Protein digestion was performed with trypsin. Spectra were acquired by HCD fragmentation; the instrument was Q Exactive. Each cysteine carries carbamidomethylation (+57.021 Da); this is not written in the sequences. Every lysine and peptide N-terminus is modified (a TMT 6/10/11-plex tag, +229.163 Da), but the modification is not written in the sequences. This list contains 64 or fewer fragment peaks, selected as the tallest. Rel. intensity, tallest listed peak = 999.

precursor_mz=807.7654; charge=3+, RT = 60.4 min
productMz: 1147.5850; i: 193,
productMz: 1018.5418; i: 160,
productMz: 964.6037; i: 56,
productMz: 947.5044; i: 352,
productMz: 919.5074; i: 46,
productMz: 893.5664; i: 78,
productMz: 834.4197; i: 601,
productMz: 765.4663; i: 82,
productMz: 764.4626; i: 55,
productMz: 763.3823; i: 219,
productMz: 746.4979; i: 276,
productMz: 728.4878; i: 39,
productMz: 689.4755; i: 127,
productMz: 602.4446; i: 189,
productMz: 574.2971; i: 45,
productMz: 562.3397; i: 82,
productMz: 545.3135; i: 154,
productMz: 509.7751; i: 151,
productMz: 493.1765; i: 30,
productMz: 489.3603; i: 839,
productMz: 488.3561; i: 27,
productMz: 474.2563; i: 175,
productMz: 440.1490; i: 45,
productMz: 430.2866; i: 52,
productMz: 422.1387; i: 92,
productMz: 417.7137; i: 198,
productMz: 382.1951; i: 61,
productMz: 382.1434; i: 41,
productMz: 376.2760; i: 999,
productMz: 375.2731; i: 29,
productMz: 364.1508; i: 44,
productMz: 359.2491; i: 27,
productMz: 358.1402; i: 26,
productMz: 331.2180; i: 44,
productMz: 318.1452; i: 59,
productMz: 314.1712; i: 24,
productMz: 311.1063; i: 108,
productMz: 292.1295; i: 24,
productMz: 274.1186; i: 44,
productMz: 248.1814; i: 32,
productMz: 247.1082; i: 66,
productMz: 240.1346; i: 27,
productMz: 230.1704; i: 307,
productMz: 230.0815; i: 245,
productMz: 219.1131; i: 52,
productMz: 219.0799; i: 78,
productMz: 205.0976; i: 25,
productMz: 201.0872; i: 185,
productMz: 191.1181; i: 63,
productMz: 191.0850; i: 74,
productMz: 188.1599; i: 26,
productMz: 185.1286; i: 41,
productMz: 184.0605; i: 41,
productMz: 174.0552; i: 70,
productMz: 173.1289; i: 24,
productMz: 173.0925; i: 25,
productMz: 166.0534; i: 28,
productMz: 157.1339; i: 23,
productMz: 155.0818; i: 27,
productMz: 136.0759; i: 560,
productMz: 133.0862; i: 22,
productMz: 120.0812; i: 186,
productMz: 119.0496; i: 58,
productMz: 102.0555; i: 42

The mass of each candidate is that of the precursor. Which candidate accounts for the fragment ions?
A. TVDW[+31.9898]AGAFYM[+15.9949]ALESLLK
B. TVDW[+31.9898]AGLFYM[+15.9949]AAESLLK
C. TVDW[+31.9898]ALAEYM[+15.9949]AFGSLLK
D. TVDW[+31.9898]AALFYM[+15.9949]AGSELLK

C; TVDW[+31.9898]ALAEYM[+15.9949]AFGSLLK. The number of matched b and y ions is 9 for A, 9 for B, 15 for C and 9 for D.

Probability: 0.90
Identified fragments: [(102.0555, "imm(E)"), (120.0812, "imm(F)"), (136.0759, "imm(Y)"), (157.1339, "int. AL-CO"), (173.0925, "int. AE-CO"), (185.1286, "int. AL"), (191.0850, "int. M[+15.9949]A-CO"), (191.1181, "int. AF-CO"), (201.0872, "int. AE"), (205.0976, "int. FG"), (219.0799, "int. M[+15.9949]A"), (219.1131, "int. AF"), (230.1704, "tag ion"), (274.1186, "int. FGS-H2O"), (292.1295, "int. FGS"), (311.1063, "int. YM[+15.9949]"), (314.1712, "int. LAE"), (331.2180, "b1"), (359.2491, "y1-NH3"), (364.1508, "int. AEY"), (376.2760, "y1"), (382.1434, "int. YM[+15.9949]A"), (422.1387, "int. EYM[+15.9949]-H2O"), (430.2866, "b2"), (440.1490, "int. EYM[+15.9949]"), (489.3603, "y2"), (545.3135, "b3"), (602.4446, "y3"), (689.4755, "y4"), (728.4878, "y5-H2O"), (746.4979, "y5"), (763.3823, "b4"), (834.4197, "b5"), (893.5664, "y6"), (919.5074, "a6"), (947.5044, "b6"), (964.6037, "y7"), (1018.5418, "b7"), (1147.5850, "b8")]